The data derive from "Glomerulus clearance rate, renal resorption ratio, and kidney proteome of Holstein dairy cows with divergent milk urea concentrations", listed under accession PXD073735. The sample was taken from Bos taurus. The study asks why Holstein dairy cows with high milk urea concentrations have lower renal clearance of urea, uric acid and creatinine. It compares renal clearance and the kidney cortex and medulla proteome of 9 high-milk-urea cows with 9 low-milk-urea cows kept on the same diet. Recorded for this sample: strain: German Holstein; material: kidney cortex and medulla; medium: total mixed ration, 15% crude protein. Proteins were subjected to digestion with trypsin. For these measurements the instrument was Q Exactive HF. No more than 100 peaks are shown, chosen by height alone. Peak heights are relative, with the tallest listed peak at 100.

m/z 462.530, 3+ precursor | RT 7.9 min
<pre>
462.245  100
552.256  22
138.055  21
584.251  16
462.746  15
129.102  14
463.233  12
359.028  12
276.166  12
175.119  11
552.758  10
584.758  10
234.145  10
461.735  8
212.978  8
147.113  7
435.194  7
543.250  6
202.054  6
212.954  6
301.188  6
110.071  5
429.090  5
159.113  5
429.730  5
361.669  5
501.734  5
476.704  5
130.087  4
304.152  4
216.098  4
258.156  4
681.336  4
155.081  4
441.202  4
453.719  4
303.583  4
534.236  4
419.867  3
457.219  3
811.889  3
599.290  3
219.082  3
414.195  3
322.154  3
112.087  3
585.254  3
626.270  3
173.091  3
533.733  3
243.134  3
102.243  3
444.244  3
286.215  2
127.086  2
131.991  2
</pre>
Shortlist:
- AM[Oxidation]TNTEDREM[Oxidation]R	99%
Modifications: oxidation on M2 and oxidation on M10; Matched intensity: 26%; Bond coverage: 7 of 10; Protein's organism: Bos taurus
Fragment ions:
ion	m/z
imm(R-NH3)	112.09
b2-CH4SO+	155.08
y1+	175.12
b2+	219.08
y2-CH4SO+	258.16
y4++	304.15
y2+	322.15
y5++	361.67
parent-CH4SO+++	441.20
y7++	476.70
y8-CH4SO++	501.73
y8++	533.73
y8++ isotope	534.24
y9-CH4SO++	552.26
y9-CH4SO++ isotope	552.76
y9++	584.25
y9++ isotope	584.76